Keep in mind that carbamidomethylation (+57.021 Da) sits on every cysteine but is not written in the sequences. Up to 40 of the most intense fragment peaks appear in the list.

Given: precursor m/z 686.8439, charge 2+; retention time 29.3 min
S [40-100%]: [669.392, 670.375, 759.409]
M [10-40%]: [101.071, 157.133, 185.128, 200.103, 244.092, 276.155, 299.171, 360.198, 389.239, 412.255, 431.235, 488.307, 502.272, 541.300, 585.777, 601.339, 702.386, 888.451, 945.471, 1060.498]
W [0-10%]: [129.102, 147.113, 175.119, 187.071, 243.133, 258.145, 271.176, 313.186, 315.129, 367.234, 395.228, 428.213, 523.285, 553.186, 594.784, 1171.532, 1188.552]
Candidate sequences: {"LAQDGEGTVAAANR": 0.99}
Elemental formula: C55H93N19O22
Share of listed intensity explained: 54%
Bonds covered: 11 of 13
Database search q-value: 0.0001
Residues whose order the peaks leave open: L1-A2, A12-N13
Peak assignments: immonium Q at 101.071 | a2 at 157.133 | y1 at 175.119 | b2 at 185.128 | int GE at 187.071 | int AQ at 200.103 | int QD at 244.092 | int GTV at 258.145 | b3 at 313.186 | int AQD at 315.129 | y3 at 360.198 | b4 at 428.213 | y4 at 431.235 | y5 at 502.272 | y12-H2O(2+) at 585.777 | y12(2+) at 594.784 | y6 at 601.339 | y7 at 702.386 | y8 at 759.409 | y9 at 888.451 | y10 at 945.471 | y11 at 1060.498 | y12-NH3 at 1171.532 | y12 at 1188.552

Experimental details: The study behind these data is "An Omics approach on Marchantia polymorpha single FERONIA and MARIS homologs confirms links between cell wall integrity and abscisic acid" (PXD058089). The sample was sourced from Marchantia polymorpha. Recorded for this sample: run type: fraction series; material: thallus with rhizoids; pooled conditions: Tak-1, Tak-2, Mpfer-1, Mpmri-1; extract: strong cation exchange fractionation; fraction: SCX fraction 5. Enzyme used for proteolysis: trypsin. Spectra were acquired by HCD fragmentation; the instrument was Q Exactive Plus.